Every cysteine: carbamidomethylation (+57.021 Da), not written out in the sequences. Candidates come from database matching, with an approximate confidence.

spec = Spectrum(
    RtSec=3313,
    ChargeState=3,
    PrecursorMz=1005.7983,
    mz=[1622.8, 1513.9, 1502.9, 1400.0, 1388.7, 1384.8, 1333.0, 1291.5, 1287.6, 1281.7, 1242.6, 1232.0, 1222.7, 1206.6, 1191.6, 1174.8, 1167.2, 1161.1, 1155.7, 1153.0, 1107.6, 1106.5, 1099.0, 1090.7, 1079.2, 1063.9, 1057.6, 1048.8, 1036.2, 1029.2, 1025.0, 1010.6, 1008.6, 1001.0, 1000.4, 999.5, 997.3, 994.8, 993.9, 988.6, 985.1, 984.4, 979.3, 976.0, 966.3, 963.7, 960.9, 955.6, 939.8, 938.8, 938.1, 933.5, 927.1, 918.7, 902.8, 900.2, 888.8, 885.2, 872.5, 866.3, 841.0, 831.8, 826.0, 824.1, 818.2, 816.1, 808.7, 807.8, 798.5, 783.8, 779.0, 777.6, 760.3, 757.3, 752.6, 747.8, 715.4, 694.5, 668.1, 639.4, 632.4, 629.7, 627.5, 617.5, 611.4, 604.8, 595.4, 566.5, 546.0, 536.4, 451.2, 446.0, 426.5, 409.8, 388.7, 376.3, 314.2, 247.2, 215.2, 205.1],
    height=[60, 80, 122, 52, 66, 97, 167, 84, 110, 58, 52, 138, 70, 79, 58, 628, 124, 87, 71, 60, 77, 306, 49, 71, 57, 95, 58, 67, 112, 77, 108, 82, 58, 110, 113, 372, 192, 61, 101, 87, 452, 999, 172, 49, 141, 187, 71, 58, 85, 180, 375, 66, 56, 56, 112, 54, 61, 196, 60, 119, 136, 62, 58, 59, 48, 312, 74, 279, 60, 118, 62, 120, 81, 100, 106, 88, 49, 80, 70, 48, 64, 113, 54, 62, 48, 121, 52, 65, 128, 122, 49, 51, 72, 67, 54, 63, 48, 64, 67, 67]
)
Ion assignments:
b(2) 205.1
y(3) 451.2
y(8)++ 546.0
b(13)-H2O++ 747.8
y(13)++ 816.1
precursor-H2O+++ 999.5
y(8) 1090.7
b(10) 1155.7
b(20)++ 1161.1
y(19)++ 1174.8
y(21)++ 1281.7
b(12) 1384.8
y(11)-NH3 1388.7
y(12) 1502.9
Sequence: GFM(ox)TTIHSYTNDQPSLDQMHKDLYR with an M+1 precursor
Match confidence: low, 40%
Other contenders: GFM(ox)TTIHSYTN(deam)DQPSLDQMHKDLYR (very low, 25%); GFM(ox)TTIHSYTNDQ(deam)PSLDQMHKDLYR (very low, 20%)
Neutral mass: 3014.373 Da (M+1 peak)

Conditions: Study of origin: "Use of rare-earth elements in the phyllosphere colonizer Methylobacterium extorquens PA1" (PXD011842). Sample from Methylorubrum extorquens PA1. Experimental condition: strain: PA1; material: bacterial cells. The digestion used trypsin. Spectra from Orbitrap Fusion, fragmentation method HCD. Low-resolution MS/MS; allow 0.5 m/z on fragment masses.